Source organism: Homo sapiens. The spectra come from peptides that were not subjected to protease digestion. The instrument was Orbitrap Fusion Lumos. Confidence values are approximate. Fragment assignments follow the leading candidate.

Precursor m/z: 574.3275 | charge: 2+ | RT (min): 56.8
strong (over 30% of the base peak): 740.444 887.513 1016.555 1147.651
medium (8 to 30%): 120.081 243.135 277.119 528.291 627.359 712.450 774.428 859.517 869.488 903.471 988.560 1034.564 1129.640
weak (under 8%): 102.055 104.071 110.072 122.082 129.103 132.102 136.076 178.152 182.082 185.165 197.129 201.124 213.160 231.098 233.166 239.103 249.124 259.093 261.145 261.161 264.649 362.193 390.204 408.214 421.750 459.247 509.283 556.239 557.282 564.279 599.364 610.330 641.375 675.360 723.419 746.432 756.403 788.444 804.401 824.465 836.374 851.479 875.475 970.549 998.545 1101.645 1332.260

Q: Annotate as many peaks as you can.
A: y1 = 132.102, y2 = 261.145, y3 = 408.214, b4 = 528.291, b4^2 = 264.649, b5 = 627.359, b6 = 740.444, b7 = 887.513, b8 = 1016.555, y2-18 = 243.135, y3-18 = 390.204, b5-17 = 610.330, b6-17 = 723.419, b8-18 = 998.545, a5 = 599.364, a6 = 712.450, a7 = 859.517, a8 = 988.560, precursor = 1147.651, internal-VI-28 = 185.165, internal-VI = 213.160, internal-IF-28 = 233.166, internal-FE-28 = 249.124, internal-IF = 261.161, internal-FE = 277.119, imm E = 102.055, imm F = 120.081

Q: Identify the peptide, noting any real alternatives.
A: KRQDVIFEL
Confidence: confident, 99%
Also possible: none found